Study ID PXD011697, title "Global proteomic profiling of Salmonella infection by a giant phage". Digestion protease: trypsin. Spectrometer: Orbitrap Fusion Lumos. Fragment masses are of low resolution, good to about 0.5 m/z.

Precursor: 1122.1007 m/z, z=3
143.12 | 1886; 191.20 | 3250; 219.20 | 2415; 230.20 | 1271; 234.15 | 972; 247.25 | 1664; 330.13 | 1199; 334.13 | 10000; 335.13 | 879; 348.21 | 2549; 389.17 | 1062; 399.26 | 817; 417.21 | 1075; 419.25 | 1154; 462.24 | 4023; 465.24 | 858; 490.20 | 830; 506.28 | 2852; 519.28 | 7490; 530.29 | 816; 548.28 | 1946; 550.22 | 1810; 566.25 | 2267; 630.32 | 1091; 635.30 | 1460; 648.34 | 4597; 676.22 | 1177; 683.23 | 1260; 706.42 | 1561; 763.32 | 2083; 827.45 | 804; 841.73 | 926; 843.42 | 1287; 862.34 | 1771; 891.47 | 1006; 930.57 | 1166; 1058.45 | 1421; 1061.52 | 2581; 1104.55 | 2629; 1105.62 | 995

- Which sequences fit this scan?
  SMDMTQPEGEHSSHEGMEGMDMSHAESANSK
Chance of being right: 99%

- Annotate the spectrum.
  334.13 b_3 | 191.20 a_2 | 506.28 y_5 | 1061.52 y_10 | 348.21 y_3 | 219.20 b_2 | 566.25 b_5 | 763.32 a_7 | 548.28 b_5-H2O | 706.42 y_7 | 635.30 y_6 | 843.42 y_8 | 330.13 y_3-H2O | 676.22 b_6-H2O | 930.57 y_9 | 419.25 y_4 | 234.15 y_2 | 465.24 b_4

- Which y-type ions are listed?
  y2, y3, y4, y5, y6, y7, y8, y9 and y10.

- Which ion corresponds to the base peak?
  Peak at m/z 334.13, assigned b_3: the first 3 residues (SMD), charge 1+.

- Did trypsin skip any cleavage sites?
  The peptide contains none.

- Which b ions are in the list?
  b2, b3, b4 and b5.